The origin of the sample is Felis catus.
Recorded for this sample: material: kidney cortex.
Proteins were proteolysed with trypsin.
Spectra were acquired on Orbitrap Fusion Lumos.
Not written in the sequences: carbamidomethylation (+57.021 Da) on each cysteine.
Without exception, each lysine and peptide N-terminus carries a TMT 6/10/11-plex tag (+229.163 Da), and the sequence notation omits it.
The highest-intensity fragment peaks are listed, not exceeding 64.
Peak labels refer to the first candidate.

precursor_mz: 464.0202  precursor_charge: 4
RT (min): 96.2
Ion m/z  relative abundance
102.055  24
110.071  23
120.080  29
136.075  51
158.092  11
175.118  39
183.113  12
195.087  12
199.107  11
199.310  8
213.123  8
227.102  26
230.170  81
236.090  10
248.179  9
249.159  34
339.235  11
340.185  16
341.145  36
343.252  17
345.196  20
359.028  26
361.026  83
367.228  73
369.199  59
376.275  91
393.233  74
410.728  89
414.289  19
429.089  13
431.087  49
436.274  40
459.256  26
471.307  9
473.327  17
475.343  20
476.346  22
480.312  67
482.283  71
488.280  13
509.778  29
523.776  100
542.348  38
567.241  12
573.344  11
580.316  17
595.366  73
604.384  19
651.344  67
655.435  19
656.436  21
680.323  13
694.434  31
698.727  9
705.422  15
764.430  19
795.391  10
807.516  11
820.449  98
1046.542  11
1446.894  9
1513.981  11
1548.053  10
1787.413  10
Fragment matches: y1 +R 175.118; y3 +GH 369.199; y4 +L 482.283; y5 +L 595.366; y6 +V 694.434; y7 +L 807.516; b1 +H 367.228; b2 +L 480.312; b5 +PGA 705.422; b6 +D 820.449; b6²⁺ 410.728; b7²⁺ +P 459.256; b8 +E 1046.542; b8²⁺ 523.776; b9²⁺ +L 580.316; y1-NH3 158.092; a1 339.235; int(GH) 195.087; int(PE-CO) 199.107; int(PE) 227.102; int(PEL) 340.185; int(PGAD) 341.145; int(PGADPE) 567.241; Imm-E 102.055; Imm-H 110.071; intact tag 230.170
Best candidate: HLPGADPELVLLGHR (prob. 99%)
Mods: only the fixed ones | Chemical formula: C81[13C]4H138N23[15N]O22 | Monoisotopic mass: 1852.0522 Da | Error: -0.3 ppm | Bonds covered: 11 of 14 | Protein match: Selenoprotein M (SELENOM, A0ABI7ZNA0)